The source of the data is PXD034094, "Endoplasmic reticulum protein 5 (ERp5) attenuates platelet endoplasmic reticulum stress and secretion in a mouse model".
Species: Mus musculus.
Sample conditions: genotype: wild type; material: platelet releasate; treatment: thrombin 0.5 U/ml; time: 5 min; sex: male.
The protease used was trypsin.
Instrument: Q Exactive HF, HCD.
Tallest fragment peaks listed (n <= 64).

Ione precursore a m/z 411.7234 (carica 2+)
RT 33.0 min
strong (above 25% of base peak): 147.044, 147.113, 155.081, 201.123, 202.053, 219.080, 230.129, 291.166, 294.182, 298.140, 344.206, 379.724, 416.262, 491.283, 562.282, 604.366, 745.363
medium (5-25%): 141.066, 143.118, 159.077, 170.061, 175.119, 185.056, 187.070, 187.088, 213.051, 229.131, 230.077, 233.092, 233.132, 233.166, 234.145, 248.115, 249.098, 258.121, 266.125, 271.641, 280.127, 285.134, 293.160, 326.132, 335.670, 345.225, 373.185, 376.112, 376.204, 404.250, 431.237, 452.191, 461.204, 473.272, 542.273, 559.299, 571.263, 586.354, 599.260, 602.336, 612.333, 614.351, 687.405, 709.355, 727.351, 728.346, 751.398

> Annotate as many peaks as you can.
147.113 y1, 234.145 y2, 291.166 y3, 404.250 y4, 491.283 y5, 604.366 y6, 751.398 y7, 376.204 y7^2+, 219.080 b2, 473.272 y5-18, 586.354 y6-18, 687.405 y7-64, 344.206 y7-64^2+, 155.081 b2-64, 612.333 b7-64, 379.724 p-64^2+

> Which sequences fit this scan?
- AM[Oxidation]LSLGSK 99%